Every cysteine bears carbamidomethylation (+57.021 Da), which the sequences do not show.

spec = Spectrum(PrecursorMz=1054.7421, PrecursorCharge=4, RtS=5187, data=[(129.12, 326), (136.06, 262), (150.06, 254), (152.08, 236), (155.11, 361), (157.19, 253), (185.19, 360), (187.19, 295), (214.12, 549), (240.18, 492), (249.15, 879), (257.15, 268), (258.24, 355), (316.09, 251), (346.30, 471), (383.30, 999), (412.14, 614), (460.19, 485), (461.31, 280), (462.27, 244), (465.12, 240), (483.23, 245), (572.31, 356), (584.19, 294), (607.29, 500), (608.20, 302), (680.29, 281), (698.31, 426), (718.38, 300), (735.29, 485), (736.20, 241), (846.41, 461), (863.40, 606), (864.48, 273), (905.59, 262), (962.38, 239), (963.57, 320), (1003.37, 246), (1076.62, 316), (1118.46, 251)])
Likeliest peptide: TM[Oxidation]YATLEEAIDAAREEFLADNPGIDAEDANVQQFNAQK isolated at M+1 [more likely than not] or TM[Oxidation]YATLEEAIDAAREEFLADN[Deamidated]PGIDAEDANVQQFNAQK [less likely]
Precursor neutral mass: 4214.939 Da (M+1 peak)
Labelled peaks under the best match:
129.12  y1-H2O
136.06  Y immonium
249.15  b2
257.15  y2-H2O
346.30  y3
412.14  b3
460.19  y4
465.12  b4-H2O
483.23  b4
584.19  b5
607.29  y5
680.29  b6-NH3
735.29  y6
736.20  y6 iso1
863.40  y7
864.48  y7 iso1
962.38  y8
1076.62  y9

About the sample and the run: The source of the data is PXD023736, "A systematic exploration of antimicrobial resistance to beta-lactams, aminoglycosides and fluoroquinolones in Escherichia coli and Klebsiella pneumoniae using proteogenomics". Source organism: Escherichia coli. Recorded for this sample: material: cell pellet; medium: Mueller-Hinton II broth; time: overnight culture. The protease here was trypsin. These are HCD spectra acquired on Orbitrap Fusion Lumos. Fragment m/z values are accurate only to about 0.5.